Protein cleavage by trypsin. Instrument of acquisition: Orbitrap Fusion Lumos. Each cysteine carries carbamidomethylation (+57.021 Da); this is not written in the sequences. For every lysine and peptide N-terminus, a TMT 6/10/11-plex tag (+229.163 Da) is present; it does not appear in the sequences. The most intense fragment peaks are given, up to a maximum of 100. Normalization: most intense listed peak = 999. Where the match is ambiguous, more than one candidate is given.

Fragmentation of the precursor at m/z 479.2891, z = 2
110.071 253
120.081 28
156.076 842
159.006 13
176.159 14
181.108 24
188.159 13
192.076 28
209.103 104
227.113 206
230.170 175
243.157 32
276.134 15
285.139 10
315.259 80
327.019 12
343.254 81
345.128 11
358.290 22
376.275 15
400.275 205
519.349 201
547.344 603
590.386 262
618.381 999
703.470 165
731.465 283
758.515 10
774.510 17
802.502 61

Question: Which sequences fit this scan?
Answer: LGFAIAH (99%)

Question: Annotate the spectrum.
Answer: 156.08 is y1, 227.11 is y2, 343.25 is b1, 400.28 is b2, 547.34 is b3, 618.38 is b4, 731.47 is b5, 802.50 is b6, 209.10 is y2-H2O, 315.26 is a1, 519.35 is a3, 590.39 is a4, 703.47 is a5, 774.51 is a6, 276.13 is internal GFA, 110.07 is immonium H, 120.08 is immonium F, 230.17 is cleaved tag

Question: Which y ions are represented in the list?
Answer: y1 and y2.

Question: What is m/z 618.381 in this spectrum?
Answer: m/z 618.381 = b4; the first 4 residues (LGFA), charge 1+.

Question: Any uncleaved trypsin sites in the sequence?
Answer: None were missed.